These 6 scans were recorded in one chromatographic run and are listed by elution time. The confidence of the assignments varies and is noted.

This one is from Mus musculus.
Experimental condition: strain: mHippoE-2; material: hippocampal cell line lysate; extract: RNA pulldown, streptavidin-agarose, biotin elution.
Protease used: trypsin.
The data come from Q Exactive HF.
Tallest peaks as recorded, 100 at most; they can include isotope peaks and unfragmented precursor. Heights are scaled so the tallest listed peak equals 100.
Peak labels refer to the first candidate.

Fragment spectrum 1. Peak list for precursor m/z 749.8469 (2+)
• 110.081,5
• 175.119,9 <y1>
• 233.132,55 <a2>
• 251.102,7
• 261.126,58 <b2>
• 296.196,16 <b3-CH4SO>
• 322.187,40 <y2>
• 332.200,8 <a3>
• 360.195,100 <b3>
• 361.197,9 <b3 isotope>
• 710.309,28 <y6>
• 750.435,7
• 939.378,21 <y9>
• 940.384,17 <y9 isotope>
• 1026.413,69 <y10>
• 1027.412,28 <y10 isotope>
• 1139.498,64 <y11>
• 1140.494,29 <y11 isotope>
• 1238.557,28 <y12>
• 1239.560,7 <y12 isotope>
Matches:
  M[Oxidation]LVISGGDGSEDFR [confident, 99%]
Bonds covered: 7 of 13
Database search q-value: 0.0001
From protein: Rho guanine nucleotide exchange factor 17 (Arhgef17, Q80U35)
Stretches of unproven order: M1-L2, G6-D8, G9-D12

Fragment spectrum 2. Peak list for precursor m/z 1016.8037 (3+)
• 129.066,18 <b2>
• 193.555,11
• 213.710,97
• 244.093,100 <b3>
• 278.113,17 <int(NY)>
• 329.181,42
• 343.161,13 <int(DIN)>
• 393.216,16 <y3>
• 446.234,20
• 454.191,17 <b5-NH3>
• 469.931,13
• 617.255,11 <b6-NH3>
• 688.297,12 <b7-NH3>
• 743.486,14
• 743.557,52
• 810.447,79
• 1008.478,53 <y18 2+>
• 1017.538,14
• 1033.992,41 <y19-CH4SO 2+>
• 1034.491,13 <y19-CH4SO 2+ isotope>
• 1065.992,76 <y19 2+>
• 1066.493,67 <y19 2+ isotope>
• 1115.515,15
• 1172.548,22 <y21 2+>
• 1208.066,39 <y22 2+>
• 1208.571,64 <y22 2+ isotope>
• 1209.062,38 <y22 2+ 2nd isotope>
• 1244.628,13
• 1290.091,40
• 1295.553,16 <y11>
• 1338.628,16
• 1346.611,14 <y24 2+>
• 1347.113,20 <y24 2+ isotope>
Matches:
  GADINYANVDGLTALHQAC[Carbamidomethyl]IDDNVDM[Oxidation]VK [fairly confident, 90%]
Bonds covered: 9 of 27
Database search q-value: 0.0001
From protein: Protein phosphatase 1 regulatory subunit 12A (Ppp1r12a, Q9DBR7)
Stretches of unproven order: G1-A2, N5-Y6, N8-V9, G11-Q17, A18-D25, M26-K28

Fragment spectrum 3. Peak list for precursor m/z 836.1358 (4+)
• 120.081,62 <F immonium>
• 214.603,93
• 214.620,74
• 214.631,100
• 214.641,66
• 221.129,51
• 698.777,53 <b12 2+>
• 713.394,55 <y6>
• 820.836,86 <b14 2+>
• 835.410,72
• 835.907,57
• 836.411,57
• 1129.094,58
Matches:
  [Gln->pyro-Glu]-QRDHGEVGM[Oxidation]EEEPFALGAEASNFQQEPIAR [tentative, 60%]

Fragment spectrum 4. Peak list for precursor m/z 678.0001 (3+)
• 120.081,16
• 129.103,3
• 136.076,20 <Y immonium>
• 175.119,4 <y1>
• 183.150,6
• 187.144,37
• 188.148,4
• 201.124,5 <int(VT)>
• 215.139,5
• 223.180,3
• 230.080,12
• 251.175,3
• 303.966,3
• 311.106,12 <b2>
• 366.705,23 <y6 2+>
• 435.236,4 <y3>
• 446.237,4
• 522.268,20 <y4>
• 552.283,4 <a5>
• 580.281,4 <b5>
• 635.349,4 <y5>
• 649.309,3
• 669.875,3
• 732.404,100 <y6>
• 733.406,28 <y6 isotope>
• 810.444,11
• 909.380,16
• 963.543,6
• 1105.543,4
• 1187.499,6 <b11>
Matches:
  YM[Oxidation]IGVTYGGDNIPLSPYR [fairly confident, 90%]
Bonds covered: 8 of 17
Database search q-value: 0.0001
From protein: Filamin-B (Flnb, Q80X90)
Stretches of unproven order: Y1-M2, I3-V5, T6-N11, P16-Y17

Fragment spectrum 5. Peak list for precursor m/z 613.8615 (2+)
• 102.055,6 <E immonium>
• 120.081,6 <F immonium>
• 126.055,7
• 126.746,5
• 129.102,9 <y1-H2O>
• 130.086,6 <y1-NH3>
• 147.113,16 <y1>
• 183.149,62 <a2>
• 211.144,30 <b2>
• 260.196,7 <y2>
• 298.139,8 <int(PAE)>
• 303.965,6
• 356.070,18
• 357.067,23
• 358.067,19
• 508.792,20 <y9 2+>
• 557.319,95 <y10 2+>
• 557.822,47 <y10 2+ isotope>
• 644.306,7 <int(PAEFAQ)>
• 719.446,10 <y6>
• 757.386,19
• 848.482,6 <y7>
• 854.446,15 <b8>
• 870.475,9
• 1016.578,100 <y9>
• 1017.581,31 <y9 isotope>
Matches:
  LPPAEFAQLIK [confident, 99%]
Bonds covered: 7 of 10
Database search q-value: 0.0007
From protein: Serine/threonine-protein kinase SIK3 (Sik3, Q6P4S6)
Stretches of unproven order: P3-A4, F6-Q8

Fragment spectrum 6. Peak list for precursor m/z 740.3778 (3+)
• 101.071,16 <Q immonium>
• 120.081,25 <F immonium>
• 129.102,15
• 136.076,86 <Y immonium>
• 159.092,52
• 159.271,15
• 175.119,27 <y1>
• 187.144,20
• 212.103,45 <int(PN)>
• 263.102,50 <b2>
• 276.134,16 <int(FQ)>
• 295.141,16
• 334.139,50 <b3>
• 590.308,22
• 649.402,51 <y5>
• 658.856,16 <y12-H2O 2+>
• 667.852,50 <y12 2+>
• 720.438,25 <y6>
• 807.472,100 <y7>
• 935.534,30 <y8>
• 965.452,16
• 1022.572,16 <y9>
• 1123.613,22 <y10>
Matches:
  FDAFQLYPNTSQSATLFLR [confident, 99%]
Bonds covered: 10 of 18
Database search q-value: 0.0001
From protein: Striated muscle-specific serine/threonine-protein kinase (Speg, Q62407)
Stretches of unproven order: F1-D2, F4-Y7, P8-N9, T15-L18